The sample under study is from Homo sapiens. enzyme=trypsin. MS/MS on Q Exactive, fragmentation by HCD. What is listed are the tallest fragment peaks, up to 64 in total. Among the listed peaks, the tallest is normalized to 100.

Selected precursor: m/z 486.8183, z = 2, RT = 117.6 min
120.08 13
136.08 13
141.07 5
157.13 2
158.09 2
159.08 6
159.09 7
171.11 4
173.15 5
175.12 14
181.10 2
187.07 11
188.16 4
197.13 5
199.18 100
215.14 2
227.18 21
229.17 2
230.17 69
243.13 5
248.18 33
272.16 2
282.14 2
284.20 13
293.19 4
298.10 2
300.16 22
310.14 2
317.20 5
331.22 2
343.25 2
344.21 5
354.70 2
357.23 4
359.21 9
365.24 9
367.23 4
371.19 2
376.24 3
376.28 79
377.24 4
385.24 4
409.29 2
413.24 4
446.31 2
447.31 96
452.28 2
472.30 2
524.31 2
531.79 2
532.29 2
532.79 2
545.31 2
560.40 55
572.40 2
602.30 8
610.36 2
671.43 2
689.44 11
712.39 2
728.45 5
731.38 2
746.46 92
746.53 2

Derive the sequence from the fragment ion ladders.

Since the precursor at m/z 486.8183 has charge 2+, its neutral mass is 971.622 Da.

y ions read from the C-terminal end; the starting point is water plus a proton (19.018):
y1 376.28: +357.26 = K(+229.16)
y2 447.31: +71.03 = A
y3 560.40: +113.09 = L/I
y4 689.44: +129.04 = E
y5 746.46: +57.02 = G
The whole peptide (MH+) lies 226.17 above the last y ion, matching a mass that would fit L/I + L/I

For the b series, read from the N-terminus and start from a proton (1.007):
b2 227.18: +226.17 = a mass that would fit L/I + L/I
b3 284.20: +57.02 = G
b4 413.24: +129.04 = E
What is left from the last b ion to MH+ less water: 541.38 = a gap, not read here

These steps get as far as [gap 226.17]GELAK[TMT6plex], leaving the gaps open. L = Leu or Ile.

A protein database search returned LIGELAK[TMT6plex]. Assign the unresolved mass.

The gap of 226.17 is LI, calculated 226.168.
The peptide's calculated mass is 971.622 Da.

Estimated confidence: 95%
Matched peaks: {"int GE-CO": 159.08, "int IG": 171.11, "int GE": 187.07, "a2": 199.18, "int EL-CO": 215.14, "b2": 227.18, "tag ion": 230.17, "int EL": 243.13, "int IGE-H2O": 282.14, "b3": 284.20, "int IGE": 300.16, "int GELA": 371.19, "y1": 376.28, "a4": 385.24, "b4": 413.24, "y2": 447.31, "y3": 560.40, "y4-H2O": 671.43, "y4": 689.44, "y5-H2O": 728.45, "y5": 746.46}